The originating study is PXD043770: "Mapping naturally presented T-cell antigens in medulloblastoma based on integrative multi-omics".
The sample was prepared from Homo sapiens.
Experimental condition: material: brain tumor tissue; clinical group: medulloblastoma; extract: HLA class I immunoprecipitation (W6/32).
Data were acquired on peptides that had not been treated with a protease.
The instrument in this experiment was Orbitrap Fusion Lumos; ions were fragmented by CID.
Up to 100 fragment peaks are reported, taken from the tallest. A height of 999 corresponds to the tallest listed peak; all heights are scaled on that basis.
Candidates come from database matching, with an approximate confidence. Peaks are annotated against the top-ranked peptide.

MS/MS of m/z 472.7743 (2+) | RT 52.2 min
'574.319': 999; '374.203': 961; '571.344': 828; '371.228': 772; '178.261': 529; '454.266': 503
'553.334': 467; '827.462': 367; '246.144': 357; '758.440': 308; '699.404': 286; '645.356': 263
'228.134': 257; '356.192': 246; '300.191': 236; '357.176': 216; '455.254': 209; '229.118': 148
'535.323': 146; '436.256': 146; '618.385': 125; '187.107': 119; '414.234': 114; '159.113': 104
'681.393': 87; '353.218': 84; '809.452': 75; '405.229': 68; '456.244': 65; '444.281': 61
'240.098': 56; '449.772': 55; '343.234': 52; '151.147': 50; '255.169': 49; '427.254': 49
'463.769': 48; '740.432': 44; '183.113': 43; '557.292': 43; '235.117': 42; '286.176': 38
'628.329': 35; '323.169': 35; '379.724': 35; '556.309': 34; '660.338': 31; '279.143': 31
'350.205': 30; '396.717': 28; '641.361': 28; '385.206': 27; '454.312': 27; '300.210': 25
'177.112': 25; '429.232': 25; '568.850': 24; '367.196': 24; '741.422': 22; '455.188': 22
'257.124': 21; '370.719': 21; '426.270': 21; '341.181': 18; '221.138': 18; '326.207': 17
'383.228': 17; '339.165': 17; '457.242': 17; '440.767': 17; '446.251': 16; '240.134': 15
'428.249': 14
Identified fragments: 246.144 is y2, 374.203 is y3, 574.319 is y5, 645.356 is y6, 758.440 is y7, 187.107 is b2, 300.191 is b3, 371.228 is b4, 571.344 is b6, 699.404 is b7, 827.462 is b8, 228.134 is y2-H2O, 229.118 is y2-NH3, 356.192 is y3-H2O, 357.176 is y3-NH3, 456.244 is y4-NH3, 556.309 is y5-H2O, 557.292 is y5-NH3, 628.329 is y6-NH3, 740.432 is y7-H2O, 353.218 is b4-H2O, 454.266 is b5-H2O, 553.334 is b6-H2O, 681.393 is b7-H2O, 809.452 is b8-H2O, 159.113 is a2, 343.234 is a4, 463.769 is parent-H2O++, 257.124 is internal QQ, 286.176 is internal LAT, 457.242 is internal TVQQ
Sequences that fit:
* SVLATVQQV, almost certain, 99%
Mods: none
Monoisotopic mass: 943.5338 Da
Precursor mass error: +0.2 ppm
Matched intensity: 77%
Taxon: Homo sapiens
Neutral mass: 943.534 Da
Residues the ladder does not order: S1-V2, T5-V6